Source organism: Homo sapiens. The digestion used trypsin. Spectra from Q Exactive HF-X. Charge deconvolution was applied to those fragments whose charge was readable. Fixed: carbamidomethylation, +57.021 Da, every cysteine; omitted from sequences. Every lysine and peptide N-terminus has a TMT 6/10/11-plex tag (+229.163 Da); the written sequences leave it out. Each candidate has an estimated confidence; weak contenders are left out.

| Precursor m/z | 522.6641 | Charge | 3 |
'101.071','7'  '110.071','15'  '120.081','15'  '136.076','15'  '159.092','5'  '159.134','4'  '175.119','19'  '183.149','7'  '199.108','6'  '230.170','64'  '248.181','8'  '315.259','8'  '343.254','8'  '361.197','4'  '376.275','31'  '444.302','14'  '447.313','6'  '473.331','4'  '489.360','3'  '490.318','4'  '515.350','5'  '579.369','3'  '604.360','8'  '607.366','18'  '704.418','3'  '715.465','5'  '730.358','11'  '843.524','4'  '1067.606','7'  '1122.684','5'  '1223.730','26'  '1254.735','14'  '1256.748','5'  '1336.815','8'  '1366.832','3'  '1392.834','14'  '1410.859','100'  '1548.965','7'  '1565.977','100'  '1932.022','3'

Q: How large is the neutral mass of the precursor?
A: 1564.970 Da, the result of (m/z minus 1.00728) times 3.

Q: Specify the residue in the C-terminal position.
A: Arginine, R.

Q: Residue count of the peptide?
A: The peptide is 9 residues long.

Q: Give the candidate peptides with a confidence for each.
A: ITYVQSLKR [0.99]

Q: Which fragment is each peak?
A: imm. Q at 101.071; imm. Y at 136.076; y1 at 175.119; tag ion at 230.170; a1 at 315.259; b1 at 343.254; b2 at 444.302; y2-17 at 515.350; a3 at 579.369; b3 at 607.366; y4-17 at 715.465; y5-17 at 843.524; y7 at 1122.684; y8 at 1223.730; prec at 1565.977

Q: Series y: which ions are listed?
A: y1, y7 and y8.

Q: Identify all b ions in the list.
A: b1, b2 and b3.

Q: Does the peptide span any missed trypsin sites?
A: The missed-cleavage count is 1, with no cut after K8.

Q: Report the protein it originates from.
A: Cytoplasmic dynein 1 heavy chain 1 (DYNC1H1, Q14204), residues 1170 to 1178.